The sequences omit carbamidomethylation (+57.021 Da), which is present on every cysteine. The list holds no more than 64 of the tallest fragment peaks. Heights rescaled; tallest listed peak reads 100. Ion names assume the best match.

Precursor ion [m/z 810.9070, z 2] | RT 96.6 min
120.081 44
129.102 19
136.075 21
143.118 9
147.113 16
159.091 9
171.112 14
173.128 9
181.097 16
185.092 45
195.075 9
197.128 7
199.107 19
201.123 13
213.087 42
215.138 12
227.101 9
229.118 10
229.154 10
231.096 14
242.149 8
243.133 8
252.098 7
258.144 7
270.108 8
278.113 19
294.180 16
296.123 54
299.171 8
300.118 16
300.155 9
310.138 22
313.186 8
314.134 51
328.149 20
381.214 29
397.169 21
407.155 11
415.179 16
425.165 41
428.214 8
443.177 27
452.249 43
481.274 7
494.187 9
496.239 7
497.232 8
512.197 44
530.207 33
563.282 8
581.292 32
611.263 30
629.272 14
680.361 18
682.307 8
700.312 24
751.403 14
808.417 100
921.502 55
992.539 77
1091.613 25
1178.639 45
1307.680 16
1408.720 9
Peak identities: 120.081 Imm-F | 129.102 y1-H2O | 143.118 int(VA-CO) | 147.113 y1 | 171.112 int(VA) | 181.097 int(PT-H2O) | 185.092 a2 | 195.075 b2-H2O | 199.107 int(PT) | 201.123 int(VE-CO) | 213.087 b2 | 229.118 int(VE) | 231.096 int(TE) | 242.149 int(AIG) | 258.144 int(SVA) | 294.180 y2 | 296.123 b3-H2O | 300.155 int(AVE) | 310.138 int(PTE-H2O) | 313.186 int(AIGA) | 314.134 b3 | 328.149 int(PTE) | 381.214 y3 | 415.179 a4 | 425.165 b4-H2O | 443.177 b4 | 452.249 y4 | 512.197 b5-H2O | 530.207 b5 | 563.282 y5-H2O | 581.292 y5 | 611.263 b6-H2O | 629.272 b6 | 680.361 y6 | 682.307 b7-H2O | 700.312 b7 | 751.403 y7 | 808.417 y8 | 921.502 y9 | 992.539 y10 | 1091.613 y11 | 1178.639 y12 | 1307.680 y13 | 1408.720 y14
Peptide call: DPTESVAIGAVEASFK [very high]
Monoisotopic mass: 1619.8043 Da; Matched intensity: 85%; Cleavages seen: 14 of 15; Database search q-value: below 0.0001; Protein match: Pyruvate kinase (pkmb, Q6DG54); Position in protein: 406-421; Measured neutral mass: 1619.799 Da

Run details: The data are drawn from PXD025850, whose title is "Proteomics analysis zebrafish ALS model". The sample was taken from Danio rerio. Sample details: material: whole larvae; time: 6 days post fertilization. Digestion protease: trypsin. Instrument | Q Exactive.